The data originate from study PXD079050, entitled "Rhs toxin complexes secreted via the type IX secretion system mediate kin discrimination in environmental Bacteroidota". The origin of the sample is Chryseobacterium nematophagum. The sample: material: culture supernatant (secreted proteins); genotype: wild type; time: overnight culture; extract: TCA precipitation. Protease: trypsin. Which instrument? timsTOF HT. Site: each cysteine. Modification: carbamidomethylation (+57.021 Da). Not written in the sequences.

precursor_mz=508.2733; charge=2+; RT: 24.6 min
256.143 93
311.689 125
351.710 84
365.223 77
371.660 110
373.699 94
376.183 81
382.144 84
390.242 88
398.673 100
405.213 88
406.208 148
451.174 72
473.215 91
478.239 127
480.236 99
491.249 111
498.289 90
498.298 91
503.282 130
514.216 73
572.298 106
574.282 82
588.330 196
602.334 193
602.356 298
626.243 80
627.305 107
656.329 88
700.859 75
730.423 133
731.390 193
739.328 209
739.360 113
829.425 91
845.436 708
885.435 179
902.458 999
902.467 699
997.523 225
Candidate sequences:
* IGNEVNELK | near certain
Precursor error: -2.5 ppm | Bonds covered: 6 of 8 | Observed mass: 1014.532 Da | Order not fixed by the main ion series: E7-K9
Peaks accounted for: 902.46 is y8+, 845.44 is y7+, 602.36 is y5+, 739.33 is b7-NH3+, 731.39 is y6+, 885.44 is y8-NH3+, 503.28 is y4+, 627.31 is b6+